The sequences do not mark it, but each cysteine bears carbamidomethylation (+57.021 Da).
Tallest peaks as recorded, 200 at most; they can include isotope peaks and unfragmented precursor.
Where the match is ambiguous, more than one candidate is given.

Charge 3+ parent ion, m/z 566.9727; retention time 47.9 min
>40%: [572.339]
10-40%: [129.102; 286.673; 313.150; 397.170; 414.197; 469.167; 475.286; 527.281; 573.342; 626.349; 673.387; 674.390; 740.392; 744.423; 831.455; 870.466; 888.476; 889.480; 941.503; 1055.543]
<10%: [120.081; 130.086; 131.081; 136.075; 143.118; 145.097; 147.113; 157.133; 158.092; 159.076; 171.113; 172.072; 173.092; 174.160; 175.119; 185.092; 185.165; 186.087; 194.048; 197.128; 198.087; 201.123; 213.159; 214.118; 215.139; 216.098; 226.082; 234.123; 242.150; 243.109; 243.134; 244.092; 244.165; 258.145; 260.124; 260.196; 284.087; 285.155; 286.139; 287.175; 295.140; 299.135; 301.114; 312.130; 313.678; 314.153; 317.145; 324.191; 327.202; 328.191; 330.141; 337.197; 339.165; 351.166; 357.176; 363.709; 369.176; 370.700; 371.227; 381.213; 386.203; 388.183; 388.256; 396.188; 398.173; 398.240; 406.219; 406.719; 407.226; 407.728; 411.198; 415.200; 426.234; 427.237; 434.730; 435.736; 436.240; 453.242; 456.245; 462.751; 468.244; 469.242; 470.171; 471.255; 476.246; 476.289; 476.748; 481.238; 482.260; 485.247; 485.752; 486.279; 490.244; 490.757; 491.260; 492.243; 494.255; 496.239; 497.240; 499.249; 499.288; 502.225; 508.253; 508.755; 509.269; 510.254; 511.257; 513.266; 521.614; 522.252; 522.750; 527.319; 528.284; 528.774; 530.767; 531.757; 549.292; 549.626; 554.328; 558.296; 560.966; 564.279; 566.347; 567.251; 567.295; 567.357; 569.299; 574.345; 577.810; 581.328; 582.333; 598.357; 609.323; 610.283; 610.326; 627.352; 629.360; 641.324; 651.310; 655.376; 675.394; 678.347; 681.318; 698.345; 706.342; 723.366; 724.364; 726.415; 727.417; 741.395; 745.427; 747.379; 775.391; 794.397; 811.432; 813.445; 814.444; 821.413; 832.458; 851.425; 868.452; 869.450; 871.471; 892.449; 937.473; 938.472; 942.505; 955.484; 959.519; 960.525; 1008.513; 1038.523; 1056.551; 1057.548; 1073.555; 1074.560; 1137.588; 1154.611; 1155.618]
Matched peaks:
* 129.102 = y1-18
* 130.086 = y1-17
* 131.081 = SA-28 internal
* 143.118 = a2
* 145.097 = AT-28 internal
* 147.113 = y1
* 158.092 = NA-28 internal
* 159.076 = SA internal
* 171.113 = b2
* 172.072 = GN internal
* 173.092 = AT internal
* 185.092 = PS internal
* 185.165 = LV-28 internal
* 186.087 = NA internal
* 198.087 = SQ-18 internal
* 213.159 = LV internal
* 214.118 = VN internal
* 215.139 = EL-28 internal
* 216.098 = SQ internal
* 226.082 = NE-18 internal
* 242.150 = QI internal
* 243.109 = NAG internal
* 243.134 = EL internal
* 244.092 = NE internal
* 260.124 = SAT internal
* 260.196 = y2
* 285.155 = b3
* 286.139 = TPS internal
* 286.673 = y5^2
* 287.175 = y5^2 iso1
* 295.140 = PSQ-18 internal
* 301.114 = GNE internal
* 313.150 = PSQ internal
* 314.153 = PSQ internal iso1
* 317.145 = GSAT internal
* 327.202 = LVN internal
* 328.191 = y6-18^2
* 330.141 = NAGS internal
* 337.197 = y6^2
* 339.165 = NEL-18 internal
* 357.176 = NEL internal
* 363.709 = y7-18^2
* 371.227 = y3-17
* 386.203 = a4
* 388.256 = y3
* 396.188 = b4-18
* 397.170 = b4-17
* 398.173 = b4-17 iso1
* 398.240 = LVNA internal
* 414.197 = b4
* 415.200 = b4 iso1
* 426.234 = PSQI internal
* 427.237 = PSQI internal iso1
* 435.736 = y9-18^2
* 436.240 = y9-18^2 iso1
* 456.245 = NELV internal
* 471.255 = y10-18^2
* 475.286 = y4
* 476.289 = y4 iso1
* 499.288 = a5
* 509.269 = b5-18
* 510.254 = b5-17
* 511.257 = b5-17 iso1
* 527.281 = b5
* 528.284 = b5 iso1
* 528.774 = y11-17^2
* 554.328 = y5-18
* 560.966 = parent-18^3
* 572.339 = y5
* 573.342 = y5 iso1
* 574.345 = y5 iso2
* 577.810 = y12-18^2
* 598.357 = a6
* 609.323 = b6-17
* 610.326 = b6-17 iso1
* 626.349 = b6
* 627.352 = b6 iso1
* 655.376 = y6-18
* 673.387 = y6
* 674.390 = y6 iso1
* 675.394 = y6 iso2
* 723.366 = b7-17
* 724.364 = b7-17 iso1
* 726.415 = y7-18
* 727.417 = y7-18 iso1
* 740.392 = b7
* 741.395 = b7 iso1
* 744.423 = y7
* 745.427 = y7 iso1
* 794.397 = b8-17
* 811.432 = b8
* 813.445 = y8-18
* 814.444 = y8-18 iso1
* 831.455 = y8
* 832.458 = y8 iso1
* 851.425 = b9-17
* 868.452 = b9
* 869.450 = b9 iso1
* 870.466 = y9-18
* 871.471 = y9-18 iso1
* 888.476 = y9
* 889.480 = y9 iso1
* 937.473 = b10-18
* 938.472 = b10-18 iso1
* 941.503 = y10-18
* 942.505 = y10-18 iso1
* 955.484 = b10
* 959.519 = y10
* 960.525 = y10 iso1
* 1008.513 = b11-18
* 1055.543 = y11-18
* 1056.551 = y11-18 iso1
* 1057.548 = y11-18 iso2
* 1073.555 = y11
* 1074.560 = y11 iso1
* 1154.611 = y12-18
* 1155.618 = y12-18 iso1
Sequence: IGNELVNAGSATPSQIK - 0.99
Modified residues: none
Formula: C72H123N21O26
Monoisotopic mass: 1697.8948 Da
Mass error: +0.9 ppm
Protein's organism: Candida albicans
Order taken from the database: I1-G2

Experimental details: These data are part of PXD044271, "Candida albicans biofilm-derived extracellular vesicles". The sample derives from Candida albicans. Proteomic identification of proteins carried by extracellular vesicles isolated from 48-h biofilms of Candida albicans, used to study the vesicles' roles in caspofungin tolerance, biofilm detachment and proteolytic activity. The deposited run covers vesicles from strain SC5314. Experimental condition: strain: SC5314; material: biofilm-derived extracellular vesicles; medium: RPMI 1640 with HEPES; time: 48 h biofilm growth. Cleaved with trypsin. What were the spectra measured on? Q Exactive HF.